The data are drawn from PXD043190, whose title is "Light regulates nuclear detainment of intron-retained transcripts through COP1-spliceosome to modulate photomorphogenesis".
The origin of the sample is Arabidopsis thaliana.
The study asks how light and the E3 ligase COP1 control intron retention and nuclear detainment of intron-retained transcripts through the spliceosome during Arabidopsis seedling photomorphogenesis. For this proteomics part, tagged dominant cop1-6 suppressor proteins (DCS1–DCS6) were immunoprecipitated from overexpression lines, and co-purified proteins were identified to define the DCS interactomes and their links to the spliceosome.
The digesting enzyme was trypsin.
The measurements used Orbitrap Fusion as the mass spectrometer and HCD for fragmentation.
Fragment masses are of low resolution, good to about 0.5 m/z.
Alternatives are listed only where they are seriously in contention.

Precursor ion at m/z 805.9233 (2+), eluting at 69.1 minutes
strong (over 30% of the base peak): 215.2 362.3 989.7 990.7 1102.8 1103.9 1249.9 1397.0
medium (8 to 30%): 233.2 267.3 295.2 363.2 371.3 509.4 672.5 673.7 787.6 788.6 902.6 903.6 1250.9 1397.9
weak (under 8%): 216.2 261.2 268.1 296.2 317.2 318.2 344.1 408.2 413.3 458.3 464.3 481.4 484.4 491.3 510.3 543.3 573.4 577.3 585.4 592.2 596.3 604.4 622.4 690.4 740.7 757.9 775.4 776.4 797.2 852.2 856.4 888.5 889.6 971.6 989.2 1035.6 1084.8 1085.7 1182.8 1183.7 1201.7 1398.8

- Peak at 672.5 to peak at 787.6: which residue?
  With a residue mass of 115.0, aspartate (D) matches the gap of 115.1.

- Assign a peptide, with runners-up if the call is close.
  TLFFLSDDSTLRPV
Reliability: very high, 99%

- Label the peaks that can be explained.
  y9 at 989.7, y2 or b2 at 215.2, y10 at 1102.8, y11 at 1249.9, y9 13C at 990.7, y10 13C at 1103.9, b3 at 362.3, y12 at 1397.0, y8 at 902.6, y11 13C at 1250.9, y12 13C at 1397.9, y7 at 787.6, y6 at 672.5, y8 13C at 903.6, y6 13C at 673.7, y3 at 371.3, y7 13C at 788.6, b3 13C at 363.2, b4 at 509.4, y5 at 585.4, a4 at 481.4, b4-H2O at 491.3, y9-H2O at 971.6, y4 at 484.4, b5 at 622.4, y10-H2O at 1084.8, b5-H2O at 604.4, b4 13C at 510.3, precursor-H2O++ at 797.2

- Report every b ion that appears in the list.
  b3, b4 and b5.

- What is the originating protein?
  Lipoxygenase 2, chloroplastic (LOX2, P38418), residues 490 to 503 (other genes whose proteins hold it: 4).

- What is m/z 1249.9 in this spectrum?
  The ion observed at m/z 1249.9 is y11. It represents the last 11 residues (FLSDDSTLRPV), charge 1+.